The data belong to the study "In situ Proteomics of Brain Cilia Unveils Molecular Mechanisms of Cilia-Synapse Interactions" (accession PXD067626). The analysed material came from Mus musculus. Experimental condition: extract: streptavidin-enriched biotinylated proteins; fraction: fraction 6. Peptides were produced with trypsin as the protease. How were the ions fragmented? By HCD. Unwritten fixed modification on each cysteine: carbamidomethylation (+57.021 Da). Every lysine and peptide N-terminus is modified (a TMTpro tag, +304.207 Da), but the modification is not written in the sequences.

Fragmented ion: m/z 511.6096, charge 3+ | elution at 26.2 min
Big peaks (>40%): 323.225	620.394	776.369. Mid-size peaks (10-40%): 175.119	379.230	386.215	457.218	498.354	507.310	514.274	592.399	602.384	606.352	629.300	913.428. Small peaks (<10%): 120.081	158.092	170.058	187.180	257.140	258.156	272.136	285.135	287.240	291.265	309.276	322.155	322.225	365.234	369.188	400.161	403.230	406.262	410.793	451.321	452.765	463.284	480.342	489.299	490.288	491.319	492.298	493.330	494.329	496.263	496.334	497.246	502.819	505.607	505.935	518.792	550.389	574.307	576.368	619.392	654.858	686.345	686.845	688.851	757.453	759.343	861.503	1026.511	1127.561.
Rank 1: TTLHFDQPNR
Probability: 0.99
Runners-up: -
Modified residues: only the fixed ones
Elemental formula: C61[13C]7H106N18[15N]2O20
Calculated mass: 1531.8068 Da
Error: +0.1 ppm
Share of listed intensity explained: 65%
Backbone bonds with an ion: 8 of 9
Protein: RAB11-binding protein RELCH (Relch, Q148V7)
Protein positions: 474-483
Protein's organism: Mus musculus
Observed mass: 1531.807 Da
Labelled peaks:
120.08 imm F
158.09 y1-NH3
175.12 y1
257.14 internal-HF-CO
272.14 y2-NH3
285.14 internal-HF
369.19 y3-NH3
379.23 b4 2+
386.22 y3
400.16 internal-HFD
406.26 b1
452.77 b5 2+
457.22 y7 2+
489.30 b2-H2O
496.26 y4-H2O
497.25 y4-NH3
505.61 p-H2O 3+
505.94 p-NH3 3+
507.31 b2
514.27 y4
574.31 b7 2+
592.40 a3
602.38 b3-H2O
620.39 b3
629.30 y5
757.45 b4
759.34 y6-NH3
776.37 y6
913.43 y7
1026.51 y8
1127.56 y9